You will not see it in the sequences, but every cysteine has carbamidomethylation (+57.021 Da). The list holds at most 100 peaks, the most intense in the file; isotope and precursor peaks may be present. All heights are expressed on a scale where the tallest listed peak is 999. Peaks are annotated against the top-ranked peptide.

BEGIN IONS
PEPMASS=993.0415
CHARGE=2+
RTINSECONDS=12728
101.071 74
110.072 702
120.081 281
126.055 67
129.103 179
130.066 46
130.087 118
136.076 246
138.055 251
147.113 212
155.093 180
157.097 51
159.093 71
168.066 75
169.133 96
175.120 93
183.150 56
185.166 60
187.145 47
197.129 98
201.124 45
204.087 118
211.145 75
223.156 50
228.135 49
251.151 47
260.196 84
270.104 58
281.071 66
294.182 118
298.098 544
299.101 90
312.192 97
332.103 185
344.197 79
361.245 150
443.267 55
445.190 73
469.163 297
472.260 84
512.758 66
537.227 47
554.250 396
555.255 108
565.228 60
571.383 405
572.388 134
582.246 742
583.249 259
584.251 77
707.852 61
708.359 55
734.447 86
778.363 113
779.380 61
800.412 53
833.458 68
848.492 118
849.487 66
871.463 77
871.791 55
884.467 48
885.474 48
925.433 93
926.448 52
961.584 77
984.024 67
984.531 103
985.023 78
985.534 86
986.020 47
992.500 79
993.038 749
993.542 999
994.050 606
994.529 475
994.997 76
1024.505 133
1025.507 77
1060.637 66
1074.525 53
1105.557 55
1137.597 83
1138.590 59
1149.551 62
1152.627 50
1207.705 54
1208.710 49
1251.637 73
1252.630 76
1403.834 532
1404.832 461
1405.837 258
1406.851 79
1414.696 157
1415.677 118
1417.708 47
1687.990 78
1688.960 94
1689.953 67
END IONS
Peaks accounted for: 147.113 [y1 +K], 260.196 [y2 +L], 361.245 [y3 +T], 571.383 [y5 +PL], 734.447 [y6 +Y], 848.492 [y7 +N], 961.584 [y8 +I], 1060.637 [y9 +V], 1207.705 [y10 +F], 1403.834 [y12 +PV], 1687.990 [y15 +GNI], 298.098 [b2 +HC], 469.163 [b4 +GN], 582.246 [b5 +I], 778.363 [b7 +PV], 925.433 [b8 +F], 1024.505 [b9 +V], 512.758 [b9++], 1137.597 [b10 +I], 1251.637 [b11 +N], 1414.696 [b12 +Y], 707.852 [b12++], 129.103 [y1-H2O], 130.087 [y1-NH3], 565.228 [b5-NH3], 270.104 [a2], 554.250 [a5], 984.024 [p-H2O++], 984.531 [p-NH3++], 993.038 [p++], 169.133 [internal-PV-CO], 183.150 [internal-IP-CO], 197.129 [internal-PV], 211.145 [internal-IP], 228.135 [internal-NI], 294.182 [internal-PLT-H2O], 312.192 [internal-PLT], 332.103 [internal-CGN], 344.197 [internal-PVF], 443.267 [internal-PVFV], 445.190 [internal-CGNI], 110.072 [immonium H], 120.081 [immonium F], 136.076 [immonium Y], 299.101 [b2 M+1], 555.255 [a5 M+1], 572.388 [y5 M+1], 583.249 [b5 M+1], 584.251 [b5 M+2], 708.359 [b12++ M+1], 993.542 [p++ M+1], 994.050 [p++ M+2], 1025.507 [b9 M+1], 1208.710 [y10 M+1], 1252.630 [b11 M+1], 1404.832 [y12 M+1], 1405.837 [y12 M+2], 1406.851 [y12 M+3]
Proposed sequence: HCGNIPVFVINYPLTLK
How sure: 99%
Bonds covered: 12 of 16; Protein match: Asparaginyl-tRNA synthetase (NARS2, Q96I59); Protein positions: 358-374; Order not shown by the fragments: H1-C2, G3-N4, P6-V7, P13-L14

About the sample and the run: The origin of the sample is Homo sapiens. Fragmentation type: HCD.